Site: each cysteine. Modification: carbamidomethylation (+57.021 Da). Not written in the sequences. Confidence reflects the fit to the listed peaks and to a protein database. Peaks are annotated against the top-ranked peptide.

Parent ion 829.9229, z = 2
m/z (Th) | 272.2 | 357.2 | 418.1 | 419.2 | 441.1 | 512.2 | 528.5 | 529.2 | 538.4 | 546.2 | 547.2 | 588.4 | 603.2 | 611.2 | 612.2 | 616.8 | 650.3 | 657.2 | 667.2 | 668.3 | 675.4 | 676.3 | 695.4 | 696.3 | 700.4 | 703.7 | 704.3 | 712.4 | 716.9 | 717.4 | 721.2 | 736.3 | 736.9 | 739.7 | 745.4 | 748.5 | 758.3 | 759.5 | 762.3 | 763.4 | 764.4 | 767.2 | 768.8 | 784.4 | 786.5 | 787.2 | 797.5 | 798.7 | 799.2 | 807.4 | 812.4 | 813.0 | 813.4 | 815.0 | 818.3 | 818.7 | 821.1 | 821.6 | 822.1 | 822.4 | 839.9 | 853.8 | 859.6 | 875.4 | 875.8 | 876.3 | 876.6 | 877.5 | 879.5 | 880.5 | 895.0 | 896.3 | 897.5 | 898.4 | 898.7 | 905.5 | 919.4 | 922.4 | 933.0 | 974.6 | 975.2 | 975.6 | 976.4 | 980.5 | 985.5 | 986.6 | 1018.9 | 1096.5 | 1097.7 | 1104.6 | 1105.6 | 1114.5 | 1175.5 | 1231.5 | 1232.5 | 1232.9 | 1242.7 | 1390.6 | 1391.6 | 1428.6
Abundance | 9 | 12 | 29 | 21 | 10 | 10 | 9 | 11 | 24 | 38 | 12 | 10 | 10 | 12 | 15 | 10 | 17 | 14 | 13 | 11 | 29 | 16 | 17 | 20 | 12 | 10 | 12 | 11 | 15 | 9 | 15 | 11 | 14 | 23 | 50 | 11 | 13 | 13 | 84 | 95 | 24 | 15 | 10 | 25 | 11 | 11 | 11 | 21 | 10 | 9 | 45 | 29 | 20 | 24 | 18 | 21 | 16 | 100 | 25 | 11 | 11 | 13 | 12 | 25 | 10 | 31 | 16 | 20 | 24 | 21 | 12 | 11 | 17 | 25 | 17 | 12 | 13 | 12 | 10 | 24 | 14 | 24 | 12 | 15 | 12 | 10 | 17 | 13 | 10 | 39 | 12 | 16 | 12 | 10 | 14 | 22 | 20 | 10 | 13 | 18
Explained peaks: 418.1 (y(3)), 529.2 (y(4)-NH3), 538.4 (b(7)-H2O), 546.2 (y(4)), 547.2 (y(4) 13C), 675.4 (y(5)), 676.3 (y(5) 13C), 695.4 (y(13)^2+), 762.3 (y(6)), 784.4 (b(9)), 821.1 (prec-H2O^2+), 875.4 (y(7)), 879.5 (b(10)-H2O), 897.5 (b(10)), 974.6 (y(8)), 1231.5 (y(11))
Proposed sequence: GIVGTGAEVLSEQWGR
Probability correct: 99%
Formula: C72H115N21O24 | Calculated mass: 1657.8424 Da | Error: -6.7 ppm | Share of listed intensity explained: 21% | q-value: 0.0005 | Taxon: Prymnesium parvum | Measured neutral mass: 1657.831 Da | Order taken from the database: G1-V3, G4-T5, G6-E8, W14-R16

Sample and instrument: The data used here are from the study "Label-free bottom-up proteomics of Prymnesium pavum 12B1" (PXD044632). The origin of the sample is Prymnesium parvum. Recorded for this sample: strain: 12B1; material: lyophilized cell pellet; extract: tryptic peptides (urea/SDS lysate). Peptides were produced with trypsin as the protease. The spectra come from Orbitrap Fusion, and fragmentation was by CID. Fragment m/z values are accurate only to about 0.5.